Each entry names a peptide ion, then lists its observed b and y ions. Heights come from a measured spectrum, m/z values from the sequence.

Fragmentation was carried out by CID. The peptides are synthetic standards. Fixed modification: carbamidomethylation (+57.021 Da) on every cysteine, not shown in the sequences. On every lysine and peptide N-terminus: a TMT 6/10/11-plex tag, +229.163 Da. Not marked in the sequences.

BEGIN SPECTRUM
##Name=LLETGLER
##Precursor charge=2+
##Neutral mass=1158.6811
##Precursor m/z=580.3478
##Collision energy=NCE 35
m/z|Abundance|annotation
175.119|22|y1
304.162|3|y2
343.254|47|b1
417.246|2|y3
456.338|44|b2
474.267|11|y4
575.315|38|y5
585.381|36|b3
686.429|22|b4
704.357|28|y6
743.450|60|b5
817.441|86|y7
856.534|59|b6
985.577|100|b7
END SPECTRUM

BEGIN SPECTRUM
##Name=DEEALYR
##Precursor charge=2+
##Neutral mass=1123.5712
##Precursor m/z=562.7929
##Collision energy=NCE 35
m/z|Abundance|annotation
175.119|11|y1
338.182|4|y2
345.197|22|b1
451.266|3|y3
474.240|28|b2
522.303|54|y4
603.282|52|b3
651.346|26|y5
674.319|48|b4
780.389|39|y6
787.404|100|b5
950.467|44|b6
END SPECTRUM

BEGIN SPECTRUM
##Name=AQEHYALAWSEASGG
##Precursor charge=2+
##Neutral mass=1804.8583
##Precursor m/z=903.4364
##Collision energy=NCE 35
m/z|Abundance|annotation
301.207|3|b1
429.266|8|b2
507.205|9|y6
521.780|30|b7²⁺
557.298|66|b8²⁺
558.308|10|b3
650.338|37|b9²⁺
693.284|15|y7
693.854|24|b10²⁺
695.367|15|b4
758.375|47|b11²⁺
764.321|8|y8
793.894|100|b12²⁺
837.410|48|b13²⁺
858.431|23|b5
865.920|14|b14²⁺
877.405|4|y9
929.468|24|b6
948.442|3|y10
1042.552|42|b7
1111.505|1|y11
1113.589|56|b8
1248.564|3|y12
1299.668|27|b9
1386.700|3|b10
END SPECTRUM

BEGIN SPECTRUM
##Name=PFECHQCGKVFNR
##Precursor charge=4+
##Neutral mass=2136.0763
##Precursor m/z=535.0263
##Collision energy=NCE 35
m/z|Abundance|annotation
175.119|3|y1
289.162|2|y2
298.190|6|y5³⁺
413.227|3|y8³⁺
436.230|23|y3
446.782|3|y5²⁺
450.715|13|b5²⁺
458.914|26|y9³⁺
474.291|7|b2
475.293|26|y6²⁺
512.257|100|y10³⁺
514.745|54|b6²⁺
555.308|78|y7²⁺
567.958|8|b10³⁺
594.760|3|b7²⁺
603.334|52|b3
604.294|15|y12³⁺
616.981|7|b11³⁺
619.337|77|y8²⁺
623.271|4|b8²⁺
654.995|20|b12³⁺
687.867|17|y9²⁺
763.365|23|b4
767.882|3|y10²⁺
832.403|1|y11²⁺
900.424|8|b5
905.938|2|y12²⁺
END SPECTRUM

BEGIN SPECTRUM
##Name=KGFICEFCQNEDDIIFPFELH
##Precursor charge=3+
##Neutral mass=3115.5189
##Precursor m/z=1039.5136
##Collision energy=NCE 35
m/z|Abundance|annotation
396.263|1|b3²⁺
398.203|3|y3
452.805|3|b4²⁺
532.820|3|b5²⁺
545.272|3|y4
587.428|4|b1
597.341|8|b6²⁺
642.325|49|y5
644.450|3|b2
670.875|10|b7²⁺
750.891|7|b8²⁺
789.393|39|y6
791.518|7|b3
814.920|14|b9²⁺
871.942|10|b10²⁺
902.477|14|y7
904.602|10|b4
936.463|20|b11²⁺
993.976|25|b12²⁺
1015.561|8|y8
1051.490|92|b13²⁺
1064.633|3|b5
1108.032|72|b14²⁺
1130.588|8|y9
1164.574|100|b15²⁺
1193.675|10|b6
1238.108|73|b16²⁺
1245.615|7|y10
1286.634|3|b17²⁺
1340.744|8|b7
1360.169|6|b18²⁺
1374.658|4|y11
1424.690|31|b19²⁺
1481.232|34|b20²⁺
1488.701|6|y12
1500.774|3|b8
1628.833|3|b9
1776.790|1|y14
1923.858|1|y15
END SPECTRUM

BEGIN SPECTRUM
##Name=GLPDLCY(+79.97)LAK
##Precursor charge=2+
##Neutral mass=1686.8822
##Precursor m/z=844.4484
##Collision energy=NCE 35
m/z|Abundance|annotation
287.192|22|b1
376.276|30|y1
400.276|62|b2
447.313|12|y2
497.328|2|b3
560.397|11|y3
612.355|100|b4
644.814|10|y8²⁺
701.356|7|y9²⁺
725.440|14|b5
803.427|20|y4
885.470|6|b6
963.457|11|y5
1076.541|93|y6
1128.500|5|b7
1191.568|12|y7
1241.584|10|b8
1288.621|99|y8
1312.621|21|b9
1401.705|5|y9
END SPECTRUM

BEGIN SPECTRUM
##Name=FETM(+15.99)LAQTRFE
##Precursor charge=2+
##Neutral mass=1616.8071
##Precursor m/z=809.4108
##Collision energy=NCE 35
m/z|Abundance|annotation
506.281|67|b2
662.350|67|b9²⁺
735.884|100|b10²⁺
751.373|33|y6
END SPECTRUM

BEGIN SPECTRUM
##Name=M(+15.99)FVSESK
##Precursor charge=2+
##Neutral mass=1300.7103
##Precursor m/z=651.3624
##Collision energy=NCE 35
m/z|Abundance|annotation
376.276|50|y1
463.308|50|y2
623.342|100|b3
679.382|100|y4
778.451|50|y5
925.519|100|y6
END SPECTRUM